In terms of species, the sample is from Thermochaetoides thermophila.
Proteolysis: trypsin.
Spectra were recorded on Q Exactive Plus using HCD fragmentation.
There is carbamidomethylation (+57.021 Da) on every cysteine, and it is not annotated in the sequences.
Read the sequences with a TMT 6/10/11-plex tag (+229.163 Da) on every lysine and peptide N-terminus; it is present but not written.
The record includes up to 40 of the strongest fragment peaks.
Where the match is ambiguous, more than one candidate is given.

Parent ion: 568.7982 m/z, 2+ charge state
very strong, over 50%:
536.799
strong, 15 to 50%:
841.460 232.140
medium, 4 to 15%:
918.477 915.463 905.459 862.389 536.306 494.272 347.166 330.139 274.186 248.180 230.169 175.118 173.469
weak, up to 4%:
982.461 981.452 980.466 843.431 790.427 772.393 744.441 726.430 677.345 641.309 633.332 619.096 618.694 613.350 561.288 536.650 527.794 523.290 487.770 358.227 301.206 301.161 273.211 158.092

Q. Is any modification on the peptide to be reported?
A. Yes, it is modified: oxidation on M2 and deamidation on N6.

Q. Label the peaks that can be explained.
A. y_1-NH3 (158.092); y_1 (175.118); whole tag (230.169); y_2 (232.140); a_1 (273.211); b_1 (301.206); y_3-NH3 (330.139); y_3 (347.166); precursor-CH4SO++ (536.799); b_4-CH4SO (613.350); b_4 (677.345); b_5-CH4SO (726.430); y_7-CH4SO (772.393); b_5 (790.427); b_6-CH4SO (841.460); b_6 (905.459)

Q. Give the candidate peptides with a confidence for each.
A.
* AM[Oxidation]QTLN[Deamidated]GR | high, 99%

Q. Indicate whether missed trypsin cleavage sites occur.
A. Missed cleavages: none.